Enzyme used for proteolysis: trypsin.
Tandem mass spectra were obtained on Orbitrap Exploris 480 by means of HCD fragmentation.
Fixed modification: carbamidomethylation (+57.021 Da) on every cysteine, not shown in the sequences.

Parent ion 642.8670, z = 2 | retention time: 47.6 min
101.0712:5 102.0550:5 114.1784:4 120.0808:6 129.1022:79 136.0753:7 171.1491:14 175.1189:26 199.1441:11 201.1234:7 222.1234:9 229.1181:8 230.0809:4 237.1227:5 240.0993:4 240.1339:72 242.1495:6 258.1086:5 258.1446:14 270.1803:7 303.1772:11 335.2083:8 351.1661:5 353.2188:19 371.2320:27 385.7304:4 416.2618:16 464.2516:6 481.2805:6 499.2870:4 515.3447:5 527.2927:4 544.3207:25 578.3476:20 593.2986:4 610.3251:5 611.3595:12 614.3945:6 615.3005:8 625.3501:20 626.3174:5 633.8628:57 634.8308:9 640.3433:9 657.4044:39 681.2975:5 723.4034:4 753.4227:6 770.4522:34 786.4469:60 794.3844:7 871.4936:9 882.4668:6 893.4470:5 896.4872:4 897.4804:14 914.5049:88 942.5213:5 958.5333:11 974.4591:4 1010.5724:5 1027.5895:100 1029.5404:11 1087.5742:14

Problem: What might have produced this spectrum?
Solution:
1. EKLQELQLQR - confident

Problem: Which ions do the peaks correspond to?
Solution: y1 +R = 175.1189; y2 +Q = 303.1772; y3 +L = 416.2618; y4 +Q = 544.3207; y5 +L = 657.4044; y6 +E = 786.4469; y7 +Q = 914.5049; y8 +L = 1027.5895; y9++ +K = 578.3476; b2 +EK = 258.1446; b3 +L = 371.2320; b4 +Q = 499.2870; y4-NH3 = 527.2927; y7-H2O = 896.4872; y7-NH3 = 897.4804; y8-NH3 = 1010.5724; b2-H2O = 240.1339; b3-H2O = 353.2188; b4-H2O = 481.2805; b5-H2O = 610.3251; b6-H2O = 723.4034; a1 = 102.0550; parent-H2O++ = 633.8628; QE-H2O internal = 240.0993; LQ internal = 242.1495; QE internal = 258.1086; imm. Q = 101.0712
Probably co-isolated: VVESTPVATAGVR, charge 2, m/z 643.36; its peaks: b2 = 199.1441; y8 = 770.4522; y9 = 871.4936; y10 = 958.5333; y11 = 1087.5742